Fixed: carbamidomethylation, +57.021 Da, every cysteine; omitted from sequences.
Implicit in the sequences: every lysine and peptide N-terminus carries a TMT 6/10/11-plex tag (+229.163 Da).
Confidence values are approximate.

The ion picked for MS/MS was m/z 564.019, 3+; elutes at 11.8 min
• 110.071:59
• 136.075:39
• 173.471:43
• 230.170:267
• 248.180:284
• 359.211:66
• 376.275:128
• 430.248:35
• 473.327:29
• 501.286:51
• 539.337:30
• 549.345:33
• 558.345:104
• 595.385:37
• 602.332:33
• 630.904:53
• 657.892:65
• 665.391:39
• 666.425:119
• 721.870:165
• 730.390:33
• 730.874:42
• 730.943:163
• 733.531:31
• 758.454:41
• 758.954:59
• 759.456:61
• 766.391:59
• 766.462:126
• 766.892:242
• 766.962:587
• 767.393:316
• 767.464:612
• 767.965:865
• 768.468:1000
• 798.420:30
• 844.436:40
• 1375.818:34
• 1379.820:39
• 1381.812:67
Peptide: EAATQNLKK [probable, 90%]
Modifications: only the fixed ones
Calculated monoisotopic mass: 1689.0394 Da
Explained intensity: 17%
Cleavages seen: 8 of 8
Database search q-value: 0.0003
Taxon: Chaetomium thermophilum
Stretches of unproven order: none
Peak assignments:
• 110.071:59 [?]
• 136.075:39 [?]
• 173.471:43 [?]
• 230.170:267 [intact tag]
• 248.180:284 [?]
• 359.211:66 [b1]
• 376.275:128 [y1]
• 430.248:35 [b2]
• 473.327:29 [?]
• 501.286:51 [b3]
• 539.337:30 [?]
• 549.345:33 [?]
• 558.345:104 [parent-NH3^3]
• 595.385:37 [y6^2]
• 602.332:33 [b4]
• 630.904:53 [y7^2]
• 657.892:65 [b8^2]
• 665.391:39 [?]
• 666.425:119 [y8^2]
• 721.870:165 [?]
• 730.390:33 [b5]
• 730.874:42 [?]
• 730.943:163 [?]
• 733.531:31 [y2]
• 758.454:41 [?]
• 758.954:59 [?]
• 759.456:61 [?]
• 766.391:59 [?]
• 766.462:126 [?]
• 766.892:242 [?]
• 766.962:587 [?]
• 767.393:316 [?]
• 767.464:612 [?]
• 767.965:865 [?]
• 768.468:1000 [?]
• 798.420:30 [?]
• 844.436:40 [b6]
• 1375.818:34 [?]
• 1379.820:39 [?]
• 1381.812:67 [?]

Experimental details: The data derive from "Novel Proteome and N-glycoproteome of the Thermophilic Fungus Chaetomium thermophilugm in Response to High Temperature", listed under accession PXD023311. Biological source: Thermochaetoides thermophila. Conditions of this sample: strain: CGMCC 3.17990; material: mycelium; medium: CCM medium; time: 3 days growth; temperature: 30, 50 and 55 °C mixed in one TMT set; fraction: 11. Digestion protease: trypsin. Acquired on Q Exactive Plus with HCD.